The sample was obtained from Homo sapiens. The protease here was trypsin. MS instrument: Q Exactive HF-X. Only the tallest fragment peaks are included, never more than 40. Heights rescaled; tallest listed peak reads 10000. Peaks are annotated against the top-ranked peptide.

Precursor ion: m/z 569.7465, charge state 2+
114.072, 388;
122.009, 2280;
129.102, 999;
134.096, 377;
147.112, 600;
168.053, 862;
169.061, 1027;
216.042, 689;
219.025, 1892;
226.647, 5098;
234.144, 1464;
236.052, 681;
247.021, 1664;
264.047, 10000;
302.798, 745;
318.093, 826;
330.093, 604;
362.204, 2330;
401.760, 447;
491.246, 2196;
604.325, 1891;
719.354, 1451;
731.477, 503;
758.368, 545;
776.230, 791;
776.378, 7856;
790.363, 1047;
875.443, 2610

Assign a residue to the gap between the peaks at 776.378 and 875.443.
Delta = 99.065; match: valine (V) (residue mass 99.068).

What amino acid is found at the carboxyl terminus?
K, that is, lysine.

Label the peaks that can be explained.
y1 +K 147.112, y2 +S 234.144, y4 +GA 362.204, y5 +E 491.246, y6 +I 604.325, y7 +D 719.354, y8 +G 776.378, y9 +V 875.443, b2 +C[Methylthio]N 264.047, y1-H2O 129.102, y8-H2O 758.368, b2-NH3 247.021, a1 122.009, a2 236.052

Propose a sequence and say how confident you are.
C[Methylthio]NVGDIEGASK
Confidence: secure

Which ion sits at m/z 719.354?
Ion y7 is the peak at m/z 719.354: the last 7 residues (DIEGASK), charge 1+.

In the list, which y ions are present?
y1, y2, y4, y5, y6, y7, y8 and y9.